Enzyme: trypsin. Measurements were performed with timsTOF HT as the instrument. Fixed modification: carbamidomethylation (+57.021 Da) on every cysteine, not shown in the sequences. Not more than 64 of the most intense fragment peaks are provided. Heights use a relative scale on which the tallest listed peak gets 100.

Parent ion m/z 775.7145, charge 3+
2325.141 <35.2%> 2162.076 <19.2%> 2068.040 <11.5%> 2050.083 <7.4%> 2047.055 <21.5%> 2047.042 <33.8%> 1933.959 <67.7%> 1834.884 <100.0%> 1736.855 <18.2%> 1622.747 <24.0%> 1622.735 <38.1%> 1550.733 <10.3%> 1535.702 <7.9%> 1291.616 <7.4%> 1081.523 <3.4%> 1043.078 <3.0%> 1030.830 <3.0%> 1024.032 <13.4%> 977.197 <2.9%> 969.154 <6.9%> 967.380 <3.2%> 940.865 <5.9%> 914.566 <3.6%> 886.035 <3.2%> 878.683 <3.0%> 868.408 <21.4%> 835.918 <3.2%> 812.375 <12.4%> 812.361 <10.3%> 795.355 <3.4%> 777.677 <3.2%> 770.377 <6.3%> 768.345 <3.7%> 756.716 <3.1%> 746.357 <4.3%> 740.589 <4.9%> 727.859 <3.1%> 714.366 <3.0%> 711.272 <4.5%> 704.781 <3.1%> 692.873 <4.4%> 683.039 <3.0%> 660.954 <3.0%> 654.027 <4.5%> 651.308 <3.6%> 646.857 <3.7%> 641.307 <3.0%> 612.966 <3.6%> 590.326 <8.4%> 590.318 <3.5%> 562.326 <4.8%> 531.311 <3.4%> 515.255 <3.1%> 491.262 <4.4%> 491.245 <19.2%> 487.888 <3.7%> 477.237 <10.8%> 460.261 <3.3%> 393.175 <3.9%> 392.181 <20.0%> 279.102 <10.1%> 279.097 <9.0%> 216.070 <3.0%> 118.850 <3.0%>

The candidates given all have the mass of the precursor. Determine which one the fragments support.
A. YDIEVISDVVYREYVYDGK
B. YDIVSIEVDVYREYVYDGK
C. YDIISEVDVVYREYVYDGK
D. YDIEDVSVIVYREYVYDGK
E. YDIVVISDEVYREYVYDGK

Pick E, YDIVVISDEVYREYVYDGK.

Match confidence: very high
Marked peaks: 279.10: b2; 392.18: b3; 491.25: b4; 515.26: y8++; 562.33: a5; 590.32: b5; 768.35: y12++; 868.41: y14++; 1024.03: y17++; 1081.52: y18++; 1291.62: y10; 1535.70: y12; 1622.74: y13; 1834.88: y15; 1933.96: y16; 2047.04: y17; 2162.08: y18; 2325.14: precursor